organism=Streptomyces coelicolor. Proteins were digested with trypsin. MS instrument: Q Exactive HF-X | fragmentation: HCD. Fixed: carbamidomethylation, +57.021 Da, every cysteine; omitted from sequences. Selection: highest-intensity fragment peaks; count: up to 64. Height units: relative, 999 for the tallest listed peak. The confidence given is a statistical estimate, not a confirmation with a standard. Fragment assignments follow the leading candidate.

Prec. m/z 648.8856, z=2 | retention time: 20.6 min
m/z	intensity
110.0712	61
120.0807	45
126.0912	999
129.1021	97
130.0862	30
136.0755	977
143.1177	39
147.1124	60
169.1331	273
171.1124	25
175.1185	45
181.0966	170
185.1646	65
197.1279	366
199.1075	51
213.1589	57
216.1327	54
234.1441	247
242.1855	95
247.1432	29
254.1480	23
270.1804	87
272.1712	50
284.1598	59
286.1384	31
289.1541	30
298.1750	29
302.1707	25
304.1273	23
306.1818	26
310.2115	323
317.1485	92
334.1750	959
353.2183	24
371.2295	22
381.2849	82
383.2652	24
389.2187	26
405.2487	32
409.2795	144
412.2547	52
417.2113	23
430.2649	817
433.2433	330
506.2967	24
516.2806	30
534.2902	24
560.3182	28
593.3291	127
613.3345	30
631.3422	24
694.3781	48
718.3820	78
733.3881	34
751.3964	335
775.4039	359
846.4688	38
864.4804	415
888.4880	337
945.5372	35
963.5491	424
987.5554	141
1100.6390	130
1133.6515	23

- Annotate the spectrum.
  175.1185,y1
560.3182,y5
718.3820,y7
775.4039,y8
888.4880,y9
987.5554,y10
1100.6390,y11
197.1279,b2
310.2115,b3
409.2795,b4
169.1331,a2
381.2849,a4
270.1804,internal VIG
383.2652,internal LVIG
126.0912,imm(K(ac)-NH3)
143.1177,imm(K(ac))

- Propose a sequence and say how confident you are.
  - PVLVIGGTGK(ac)TGR | 99%

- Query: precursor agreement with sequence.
  From the calculated m/z, 648.8853, an error of +0.4 ppm follows.

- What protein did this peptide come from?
  NAD(P)-binding domain-containing protein (SCO6283, Q93S06), residues 5 to 17.